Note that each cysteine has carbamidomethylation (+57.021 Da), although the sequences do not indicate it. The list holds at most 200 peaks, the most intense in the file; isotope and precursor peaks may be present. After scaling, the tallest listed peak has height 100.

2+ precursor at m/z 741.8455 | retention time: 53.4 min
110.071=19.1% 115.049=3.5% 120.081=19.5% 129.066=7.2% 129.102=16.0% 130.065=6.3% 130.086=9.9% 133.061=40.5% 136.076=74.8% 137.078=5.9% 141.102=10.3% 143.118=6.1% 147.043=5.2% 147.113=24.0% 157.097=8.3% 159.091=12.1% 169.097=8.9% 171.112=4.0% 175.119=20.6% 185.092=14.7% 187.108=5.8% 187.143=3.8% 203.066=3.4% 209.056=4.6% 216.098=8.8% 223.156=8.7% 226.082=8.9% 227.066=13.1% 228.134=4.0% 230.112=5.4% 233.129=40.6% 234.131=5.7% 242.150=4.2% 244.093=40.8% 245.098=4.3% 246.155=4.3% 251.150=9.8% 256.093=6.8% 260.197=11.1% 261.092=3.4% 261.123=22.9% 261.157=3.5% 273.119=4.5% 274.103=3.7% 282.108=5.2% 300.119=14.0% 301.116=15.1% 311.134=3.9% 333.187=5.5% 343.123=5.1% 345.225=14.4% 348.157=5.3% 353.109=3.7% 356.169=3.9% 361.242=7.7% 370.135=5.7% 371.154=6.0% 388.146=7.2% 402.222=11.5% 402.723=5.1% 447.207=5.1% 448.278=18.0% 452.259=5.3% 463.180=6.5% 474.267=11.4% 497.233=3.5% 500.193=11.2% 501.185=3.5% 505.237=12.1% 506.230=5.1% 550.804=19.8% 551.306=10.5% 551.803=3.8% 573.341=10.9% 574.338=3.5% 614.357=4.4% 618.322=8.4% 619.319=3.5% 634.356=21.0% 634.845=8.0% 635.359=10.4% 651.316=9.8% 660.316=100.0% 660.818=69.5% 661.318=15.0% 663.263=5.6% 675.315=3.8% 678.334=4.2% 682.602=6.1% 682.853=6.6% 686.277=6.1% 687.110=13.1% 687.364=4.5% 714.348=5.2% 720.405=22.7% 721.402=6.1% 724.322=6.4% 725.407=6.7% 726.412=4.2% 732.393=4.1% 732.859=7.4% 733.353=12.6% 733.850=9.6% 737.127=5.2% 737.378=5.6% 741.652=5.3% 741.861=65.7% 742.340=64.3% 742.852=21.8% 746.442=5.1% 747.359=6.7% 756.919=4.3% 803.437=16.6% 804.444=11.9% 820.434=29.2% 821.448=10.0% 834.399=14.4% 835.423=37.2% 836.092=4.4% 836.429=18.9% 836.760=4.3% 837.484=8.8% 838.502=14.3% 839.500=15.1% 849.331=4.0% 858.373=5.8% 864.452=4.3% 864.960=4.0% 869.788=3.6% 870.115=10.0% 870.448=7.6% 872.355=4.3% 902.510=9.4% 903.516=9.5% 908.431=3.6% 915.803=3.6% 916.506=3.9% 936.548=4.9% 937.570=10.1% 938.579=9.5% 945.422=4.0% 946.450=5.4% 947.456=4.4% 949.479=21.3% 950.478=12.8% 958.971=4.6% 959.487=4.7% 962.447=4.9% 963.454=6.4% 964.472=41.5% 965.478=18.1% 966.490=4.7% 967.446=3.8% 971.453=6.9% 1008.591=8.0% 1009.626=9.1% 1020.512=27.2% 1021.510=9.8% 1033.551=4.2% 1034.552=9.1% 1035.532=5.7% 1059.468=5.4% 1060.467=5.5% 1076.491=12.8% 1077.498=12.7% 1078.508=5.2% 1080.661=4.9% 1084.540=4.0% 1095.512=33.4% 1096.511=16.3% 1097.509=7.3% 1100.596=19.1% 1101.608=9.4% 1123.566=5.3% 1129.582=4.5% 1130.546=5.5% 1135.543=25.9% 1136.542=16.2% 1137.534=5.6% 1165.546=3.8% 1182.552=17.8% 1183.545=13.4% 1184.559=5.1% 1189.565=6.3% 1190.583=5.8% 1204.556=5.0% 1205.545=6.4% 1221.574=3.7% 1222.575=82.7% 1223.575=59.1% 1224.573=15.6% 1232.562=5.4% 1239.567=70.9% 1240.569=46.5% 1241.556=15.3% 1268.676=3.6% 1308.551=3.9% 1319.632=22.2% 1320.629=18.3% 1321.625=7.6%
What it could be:
#1 YPSDAEWWSTLK	99%
Calculated monoisotopic mass: 1481.6827 Da | Precursor neutral mass: 1481.676 Da | Stretches of unproven order: none
Explained peaks: 129.102 y1-H2O, 130.086 y1-NH3, 136.076 imm. Y, 137.078 imm. Y 13C, 147.113 y1, 159.091 imm. W, 233.129 a2, 234.131 a2 13C, 256.093 internal SDA-H2O, 260.197 y2, 261.123 b2, 274.103 internal SDA, 282.108 internal PSD-H2O, 300.119 internal PSD, 348.157 b3, 361.242 y3, 371.154 internal PSDA, 448.278 y4, 463.180 b4, 634.356 y5, 635.359 y5 13C, 651.316 y11-H2O++, 660.316 y11++, 660.818 y11++ 13C, 661.318 y11++ 13C2, 663.263 b6, 686.277 internal PSDAEW, 820.434 y6, 949.479 y7, 950.478 y7 13C, 1020.512 y8, 1021.510 y8 13C, 1135.543 y9, 1136.542 y9 13C, 1204.556 y10-H2O, 1205.545 y10-NH3, 1222.575 y10, 1223.575 y10 13C, 1224.573 y10 13C2, 1319.632 y11, 1320.629 y11 13C, 1321.625 y11 13C2
Probable co-eluting peptide: DQGSMEDFVEGLR (2+, m/z 741.83): 175.119 y1, 244.093 b2, 301.116 b3, 345.225 y3, 388.146 b4, 474.267 y4, 720.405 y6, 964.472 y8, 1095.512 y9, 1182.552 y10, 1239.567 y11

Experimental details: Sample organism: Scophthalmus maximus. Sample conditions: material: liver lipid droplets; time: 48 hours post-injection; treatment: PBS injection (control). The digesting enzyme was trypsin. MS instrument: Q Exactive HF | fragmentation: HCD.